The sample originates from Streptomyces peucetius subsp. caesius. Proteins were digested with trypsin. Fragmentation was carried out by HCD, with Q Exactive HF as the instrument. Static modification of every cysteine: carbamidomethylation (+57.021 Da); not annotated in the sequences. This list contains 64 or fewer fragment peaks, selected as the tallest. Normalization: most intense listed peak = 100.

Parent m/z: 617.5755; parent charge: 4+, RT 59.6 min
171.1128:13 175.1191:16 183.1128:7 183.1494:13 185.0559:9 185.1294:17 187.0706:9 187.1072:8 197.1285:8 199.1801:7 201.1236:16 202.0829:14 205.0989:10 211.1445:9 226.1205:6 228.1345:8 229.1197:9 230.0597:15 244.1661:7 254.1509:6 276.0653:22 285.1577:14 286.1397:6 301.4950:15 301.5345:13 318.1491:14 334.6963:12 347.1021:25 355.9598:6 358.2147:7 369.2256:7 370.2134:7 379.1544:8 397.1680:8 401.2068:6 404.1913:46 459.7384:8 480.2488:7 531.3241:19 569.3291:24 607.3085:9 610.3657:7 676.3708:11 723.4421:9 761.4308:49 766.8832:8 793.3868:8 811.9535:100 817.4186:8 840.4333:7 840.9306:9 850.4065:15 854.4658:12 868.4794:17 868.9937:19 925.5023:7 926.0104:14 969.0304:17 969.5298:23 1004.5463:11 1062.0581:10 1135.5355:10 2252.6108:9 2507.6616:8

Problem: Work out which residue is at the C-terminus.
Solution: R, that is, arginine.

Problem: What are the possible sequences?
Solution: LACDASNITGLVDRLEAHGLVSR
Reliability: 99%

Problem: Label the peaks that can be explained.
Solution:
y1	175.1191
b2	185.1294
y6^2	334.6963
int(ACD)	347.1021
y7^2	370.2134
y5	531.3241
y10^2	569.3291
y12^2	676.3708
y14^2	761.4308
y15^2	811.9535
y8	868.4794
y17^2	925.5023
y17^2 isotope	926.0104
y18^2	969.0304
y18^2 isotope	969.5298
y19^2	1004.5463
y20^2	1062.0581

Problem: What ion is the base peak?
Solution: The peak at m/z 811.9535 is the ion y15^2, which here means the last 15 residues (TGLVDRLEAHGLVSR), charge 2+.

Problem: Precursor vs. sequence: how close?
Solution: The calculated m/z is 617.5735, so the error is +3.2 ppm.

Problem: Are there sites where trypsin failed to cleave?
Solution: 1, C-terminal to R14.